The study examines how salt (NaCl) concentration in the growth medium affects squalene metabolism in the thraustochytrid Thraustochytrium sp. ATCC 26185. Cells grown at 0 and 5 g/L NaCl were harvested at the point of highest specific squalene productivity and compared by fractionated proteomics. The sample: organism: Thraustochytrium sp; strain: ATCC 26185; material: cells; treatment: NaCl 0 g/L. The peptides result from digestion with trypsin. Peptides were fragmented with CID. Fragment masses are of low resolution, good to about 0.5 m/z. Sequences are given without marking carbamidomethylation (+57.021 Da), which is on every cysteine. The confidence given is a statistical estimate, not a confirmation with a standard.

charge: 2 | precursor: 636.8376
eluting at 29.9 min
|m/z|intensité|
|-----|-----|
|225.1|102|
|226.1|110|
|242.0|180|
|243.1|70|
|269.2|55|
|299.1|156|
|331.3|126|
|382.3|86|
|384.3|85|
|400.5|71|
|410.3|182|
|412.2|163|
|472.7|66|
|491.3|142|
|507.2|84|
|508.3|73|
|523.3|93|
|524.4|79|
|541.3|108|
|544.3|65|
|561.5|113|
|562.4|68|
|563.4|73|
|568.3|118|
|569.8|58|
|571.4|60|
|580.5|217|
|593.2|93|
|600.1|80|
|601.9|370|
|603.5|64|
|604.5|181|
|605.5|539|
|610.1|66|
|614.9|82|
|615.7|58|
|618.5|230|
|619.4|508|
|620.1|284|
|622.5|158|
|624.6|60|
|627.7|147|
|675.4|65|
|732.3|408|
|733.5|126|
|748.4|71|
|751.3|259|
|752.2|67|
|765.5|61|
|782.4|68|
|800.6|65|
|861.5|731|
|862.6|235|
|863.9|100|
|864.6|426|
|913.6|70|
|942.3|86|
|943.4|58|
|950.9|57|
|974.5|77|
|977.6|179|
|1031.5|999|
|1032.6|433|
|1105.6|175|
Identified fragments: 225.1 (b(2)-NH3); 226.1 (y(2)-H2O); 242.0 (b(2)); 299.1 (b(3)); 331.3 (y(3)); 384.3 (a(4)); 412.2 (b(4)); 491.3 (y(4)); 523.3 (b(5)-H2O); 541.3 (b(5)); 580.5 (y(11)++ or b(6)-H2O); 604.5 (y(5)); 675.4 (y(6)); 732.3 (y(7)); 733.5 (y(7) M+1); 765.5 (b(8)-NH3); 782.4 (b(8)); 861.5 (y(8)); 862.6 (y(8) M+1); 942.3 (b(9)); 943.4 (b(9) M+1); 974.5 (y(9)); 1031.5 (y(10)); 1032.6 (y(10) M+1)
Plausible peptides:
1. IQGIEGALCSPK: firm, 99%
Modified residues: only the fixed ones; Calculated mass: 1271.6544 Da; Mass error: +4.9 ppm; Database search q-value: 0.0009; Precursor neutral mass: 1271.661 Da